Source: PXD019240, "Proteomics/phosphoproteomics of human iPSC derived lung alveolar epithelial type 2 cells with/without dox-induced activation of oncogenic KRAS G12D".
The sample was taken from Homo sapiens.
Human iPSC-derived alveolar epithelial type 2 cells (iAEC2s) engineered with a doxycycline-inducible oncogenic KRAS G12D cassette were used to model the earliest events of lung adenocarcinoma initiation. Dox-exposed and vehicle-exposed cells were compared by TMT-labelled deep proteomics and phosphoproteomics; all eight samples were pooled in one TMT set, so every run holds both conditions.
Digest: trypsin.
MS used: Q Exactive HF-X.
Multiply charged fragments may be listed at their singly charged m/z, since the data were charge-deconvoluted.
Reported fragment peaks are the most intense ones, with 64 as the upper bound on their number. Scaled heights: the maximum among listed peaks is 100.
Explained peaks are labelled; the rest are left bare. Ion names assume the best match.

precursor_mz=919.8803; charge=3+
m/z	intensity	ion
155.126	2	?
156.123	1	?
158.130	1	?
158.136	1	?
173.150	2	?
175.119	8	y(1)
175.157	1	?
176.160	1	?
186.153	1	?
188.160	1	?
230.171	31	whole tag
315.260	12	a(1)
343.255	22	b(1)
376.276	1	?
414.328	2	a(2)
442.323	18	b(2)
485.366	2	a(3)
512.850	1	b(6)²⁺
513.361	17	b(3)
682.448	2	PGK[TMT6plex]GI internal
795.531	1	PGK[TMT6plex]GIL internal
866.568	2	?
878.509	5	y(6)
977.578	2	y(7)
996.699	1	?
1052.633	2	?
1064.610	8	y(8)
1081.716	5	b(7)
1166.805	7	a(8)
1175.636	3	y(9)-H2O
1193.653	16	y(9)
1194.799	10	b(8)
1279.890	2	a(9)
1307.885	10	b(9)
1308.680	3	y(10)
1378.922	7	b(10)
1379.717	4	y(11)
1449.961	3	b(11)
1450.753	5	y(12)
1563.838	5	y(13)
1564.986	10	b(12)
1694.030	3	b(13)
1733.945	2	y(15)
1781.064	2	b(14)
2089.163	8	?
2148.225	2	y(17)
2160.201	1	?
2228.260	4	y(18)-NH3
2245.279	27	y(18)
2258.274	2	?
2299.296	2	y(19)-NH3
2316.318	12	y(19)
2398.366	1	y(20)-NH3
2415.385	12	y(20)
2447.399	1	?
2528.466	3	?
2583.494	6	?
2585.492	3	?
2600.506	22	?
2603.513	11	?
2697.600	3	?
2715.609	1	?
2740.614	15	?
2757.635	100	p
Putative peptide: [TMT6plex]-IVAPGK[TMT6plex]GILAADESVGSMAK[TMT6plex]R
Confidence: secure
Calculated mass: 2756.6191 Da
Matched intensity: 80%
Cleavages seen: 15 of 20
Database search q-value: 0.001
Protein: Fructose-bisphosphate aldolase C (ALDOC, P09972)
Location: 23-43
Species: Homo sapiens
Residues the ladder does not order: G5-K6, G16-K20